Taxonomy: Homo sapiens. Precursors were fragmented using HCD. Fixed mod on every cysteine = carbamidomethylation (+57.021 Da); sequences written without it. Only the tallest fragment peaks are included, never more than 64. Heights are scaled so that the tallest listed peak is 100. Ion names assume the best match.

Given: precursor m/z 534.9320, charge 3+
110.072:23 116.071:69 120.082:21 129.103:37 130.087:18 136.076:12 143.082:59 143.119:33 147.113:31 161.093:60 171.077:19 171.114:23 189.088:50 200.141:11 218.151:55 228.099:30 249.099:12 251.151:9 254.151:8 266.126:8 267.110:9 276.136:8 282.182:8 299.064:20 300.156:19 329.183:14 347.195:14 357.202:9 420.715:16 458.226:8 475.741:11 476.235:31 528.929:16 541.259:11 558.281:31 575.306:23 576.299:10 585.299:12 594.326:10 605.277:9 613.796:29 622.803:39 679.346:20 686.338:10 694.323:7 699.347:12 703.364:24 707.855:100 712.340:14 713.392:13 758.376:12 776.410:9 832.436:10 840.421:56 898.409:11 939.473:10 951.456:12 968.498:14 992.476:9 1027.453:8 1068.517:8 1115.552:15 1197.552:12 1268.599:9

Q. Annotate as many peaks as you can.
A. 110.07: imm H; 120.08: imm F; 129.10: y1-18; 130.09: y1-17; 143.12: internal GL-28; 147.11: y1; 161.09: a2; 171.08: b2-18; 171.11: internal GL; 189.09: b2; 200.14: y2-18; 218.15: y2; 228.10: b3-18; 266.13: internal QH; 276.14: internal FQ; 300.16: internal GLE; 329.18: y3-18; 347.20: y3; 420.72: y7^2+; 458.23: y4-18; 475.74: y8-18^2+; 476.24: y4; 528.93: p-18^3+; 558.28: y9^2+; 575.31: y5; 613.80: y10-18^2+; 622.80: y10^2+; 679.35: y11^2+; 686.34: y6-17; 699.35: y12-17^2+; 703.36: y6; 707.86: y12^2+; 758.38: y13^2+; 840.42: y7; 951.46: y8-17; 1115.55: y9

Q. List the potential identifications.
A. STGLEFQHQVEEAK (99%)

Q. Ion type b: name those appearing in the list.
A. b2.

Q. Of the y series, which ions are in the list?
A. y1, y2, y3, y4, y5, y6, y7, y9, y10, y11, y12 and y13.

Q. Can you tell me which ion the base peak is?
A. Peak m/z 707.855 -> y12^2+: the last 12 residues (GLEFQHQVEEAK), charge 2+.